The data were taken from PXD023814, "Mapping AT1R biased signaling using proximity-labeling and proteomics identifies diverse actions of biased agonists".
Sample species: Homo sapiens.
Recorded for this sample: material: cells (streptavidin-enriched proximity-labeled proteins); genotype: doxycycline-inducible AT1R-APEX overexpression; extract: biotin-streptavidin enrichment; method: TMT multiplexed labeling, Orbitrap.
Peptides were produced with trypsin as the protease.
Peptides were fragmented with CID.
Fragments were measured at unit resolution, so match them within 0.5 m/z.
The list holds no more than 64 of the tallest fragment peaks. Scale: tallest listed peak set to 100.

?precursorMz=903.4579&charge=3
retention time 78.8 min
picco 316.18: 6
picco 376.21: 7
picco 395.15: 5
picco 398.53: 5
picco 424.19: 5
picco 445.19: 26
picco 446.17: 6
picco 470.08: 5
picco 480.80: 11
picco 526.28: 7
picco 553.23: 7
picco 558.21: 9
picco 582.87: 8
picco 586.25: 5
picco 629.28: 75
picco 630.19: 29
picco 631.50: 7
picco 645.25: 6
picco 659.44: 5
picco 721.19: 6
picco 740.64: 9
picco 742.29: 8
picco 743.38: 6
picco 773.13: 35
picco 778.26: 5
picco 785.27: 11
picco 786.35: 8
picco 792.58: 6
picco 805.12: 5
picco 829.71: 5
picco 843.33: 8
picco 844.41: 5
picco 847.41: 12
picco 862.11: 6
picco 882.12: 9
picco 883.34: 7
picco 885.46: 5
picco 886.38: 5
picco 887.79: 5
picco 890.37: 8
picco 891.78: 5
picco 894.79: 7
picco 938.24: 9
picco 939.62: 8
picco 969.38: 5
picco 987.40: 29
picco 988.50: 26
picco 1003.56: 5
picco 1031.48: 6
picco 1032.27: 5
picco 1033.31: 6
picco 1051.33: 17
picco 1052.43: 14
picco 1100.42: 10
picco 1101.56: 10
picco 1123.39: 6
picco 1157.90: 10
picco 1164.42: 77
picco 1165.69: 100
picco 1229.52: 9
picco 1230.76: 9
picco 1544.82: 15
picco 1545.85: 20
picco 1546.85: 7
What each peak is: 395.15 y3 +GYR; 629.28 y5 +PH; 742.29 y6 +I; 843.33 y7 +T; 987.40 y9 +SG; 1100.42 y10 +I; 1229.52 y11 +E; 1544.82 y14 +PFA; 773.13 y14^2; 553.23 b2 +(tmt)-YC(cam); 721.19 b4 +PA; 778.26 b5 +G; 938.24 b6 +C(cam); 1051.33 b7 +L; 1164.42 b8 +L; 740.64 b11^2 +PFA; 1157.90 b19^2; 969.38 y9-18; 1033.31 b7-18; 1031.48 b17-18^2; 630.19 y5 M+1; 844.41 y7 M+1; 1052.43 b7 M+1
Suggested sequence: (tmt)-YC(cam)PAGC(cam)LLPFAEISGTIPHGYR
Certainty: near certain
Also possible: none in contention
Chemical formula: C120[13C]4H187N30[15N]O33S2
Precursor error: +2.4 ppm
Matched intensity: 48%
Cleavages seen: 13 of 21
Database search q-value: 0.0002
Protein match: Discoidin, CUB and LCCL domain-containing protein 2 (DCBLD2, Q96PD2)
Position in protein: 210-231
Protein's organism: Homo sapiens
Stretches of unproven order: Y1-C2, P3-A4, P9-A11, S14-G15, P18-H19, G20-R22